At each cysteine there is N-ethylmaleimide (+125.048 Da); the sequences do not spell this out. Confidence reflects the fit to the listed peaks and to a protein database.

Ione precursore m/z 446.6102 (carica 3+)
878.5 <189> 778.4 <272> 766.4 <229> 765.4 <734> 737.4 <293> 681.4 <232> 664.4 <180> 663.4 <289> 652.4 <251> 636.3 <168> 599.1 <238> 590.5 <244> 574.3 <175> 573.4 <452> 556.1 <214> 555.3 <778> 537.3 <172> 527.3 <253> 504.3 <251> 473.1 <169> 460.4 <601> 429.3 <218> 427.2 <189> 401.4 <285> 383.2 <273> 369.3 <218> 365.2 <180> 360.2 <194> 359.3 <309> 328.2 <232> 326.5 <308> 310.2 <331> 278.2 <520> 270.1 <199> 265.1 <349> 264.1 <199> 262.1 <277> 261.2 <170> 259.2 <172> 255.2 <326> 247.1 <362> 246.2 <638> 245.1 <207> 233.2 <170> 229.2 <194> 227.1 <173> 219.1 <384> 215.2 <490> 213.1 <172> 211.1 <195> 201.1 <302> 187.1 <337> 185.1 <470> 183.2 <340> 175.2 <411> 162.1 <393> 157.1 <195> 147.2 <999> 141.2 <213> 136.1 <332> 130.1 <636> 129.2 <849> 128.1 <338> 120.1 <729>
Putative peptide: [+42.0106]-VQREPLLTLVK
P(correct): 85%
Competing matches: none of these (confidence 15%)
PTMs: acetylation on the N-terminus | Error: +0.7 ppm | Share of listed intensity explained: 36% | Precursor neutral mass: 1336.809 Da
What each peak is:
147.2,y1+
229.2,y2-NH3+
246.2,y2+
270.1,b2+
278.2,b4++ or y5-H2O++
326.5,b5++
359.3,y3+
383.2,b6++ or y7-H2O++
460.4,y4+
537.3,b4-H2O+
555.3,b4+
556.1,b4+ 13C
573.4,y5+
574.3,y5+ 13C
599.1,y10++
652.4,b5+
765.4,b6+
766.4,b6+ 13C
878.5,b7+

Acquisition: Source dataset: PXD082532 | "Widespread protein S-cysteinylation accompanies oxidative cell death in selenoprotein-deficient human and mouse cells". Species listed for the study: Homo sapiens and Mus musculus. Recorded for this sample: extract: in-gel tryptic digest. Digestion: trypsin. Run on Orbitrap Fusion Lumos, fragmented with HCD. Fragment tolerance: 0.5 m/z.